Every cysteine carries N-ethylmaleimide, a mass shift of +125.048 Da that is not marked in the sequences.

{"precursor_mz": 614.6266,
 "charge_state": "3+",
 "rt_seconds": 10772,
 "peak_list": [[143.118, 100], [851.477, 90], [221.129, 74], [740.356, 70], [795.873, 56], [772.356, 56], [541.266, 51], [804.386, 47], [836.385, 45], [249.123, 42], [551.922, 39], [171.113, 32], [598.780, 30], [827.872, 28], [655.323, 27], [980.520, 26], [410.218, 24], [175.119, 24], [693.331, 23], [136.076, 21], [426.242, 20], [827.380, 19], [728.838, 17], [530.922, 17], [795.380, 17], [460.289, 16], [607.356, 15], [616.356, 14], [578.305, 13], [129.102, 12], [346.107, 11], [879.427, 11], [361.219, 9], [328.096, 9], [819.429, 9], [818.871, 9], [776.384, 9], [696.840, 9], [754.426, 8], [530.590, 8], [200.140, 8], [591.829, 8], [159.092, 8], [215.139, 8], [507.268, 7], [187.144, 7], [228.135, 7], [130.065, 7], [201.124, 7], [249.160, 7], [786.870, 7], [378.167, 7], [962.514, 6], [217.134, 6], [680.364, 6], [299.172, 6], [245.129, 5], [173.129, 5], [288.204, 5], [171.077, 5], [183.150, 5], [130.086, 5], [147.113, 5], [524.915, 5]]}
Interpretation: AVQSM(+15.99)LDFDFICRR
Confidence: firm
Other possibilities: none in contention
Chemical formula: C80H124N22O24S2
Calculated monoisotopic mass: 1840.8600 Da
Error: -1.1 ppm
Share of listed intensity explained: 46%
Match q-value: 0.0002
Measured neutral mass: 1840.858 Da
Residues the ladder does not order: A1-V2, F8-D9, F10-R13
Ion assignments: y1 (175.119), y5 (819.429), y5(2+) (410.218), y7(2+) (541.266), y8(2+) (598.780), y9(2+) (655.323), y10(2+) (728.838), y11(2+) (772.356), y12(2+) (836.385), b2 (171.113), b3 (299.172), y10-CH4SO(2+) (696.840), y11-CH4SO(2+) (740.356), y12-CH4SO(2+) (804.386), y12-H2O(2+) (827.380), y12-NH3(2+) (827.872), a2 (143.118)

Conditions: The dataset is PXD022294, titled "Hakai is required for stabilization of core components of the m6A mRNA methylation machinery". The sample was prepared from Drosophila melanogaster. Conditions of this sample: strain: S2R+; material: cells; genotype: control knockdown (lacZ dsRNA). Digest: trypsin. Instrument: Q Exactive Plus (fragmentation by HCD).